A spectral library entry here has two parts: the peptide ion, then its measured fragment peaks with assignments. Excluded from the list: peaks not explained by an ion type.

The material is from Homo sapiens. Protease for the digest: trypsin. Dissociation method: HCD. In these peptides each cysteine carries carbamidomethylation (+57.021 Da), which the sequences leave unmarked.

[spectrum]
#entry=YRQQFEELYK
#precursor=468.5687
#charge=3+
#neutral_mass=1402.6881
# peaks
136.075[999] = immonium Y, 120.081[976] = immonium F, 129.102[482] = y1-H2O, 147.112[460] = y1, 310.175[435] = y2, 576.287[421] = b4, 681.344[340] = y5, 102.055[311] = immonium E,
130.086[303] = y1-NH3, 552.301[270] = y4, 448.233[259] = b3, 303.145[228] = b2-NH3, 423.258[186] = y3, 663.329[171] = y5-H2O, 101.071[167] = immonium Q, 259.091[148] = internal EE,
320.170[146] = b2, 548.295[126] = a4, 828.406[116] = y6, 243.134[75] = internal EL, 534.291[60] = y4-H2O, 224.618[58] = b3++, 723.353[56] = b5, 277.119[52] = internal FE
Est. probability: 99%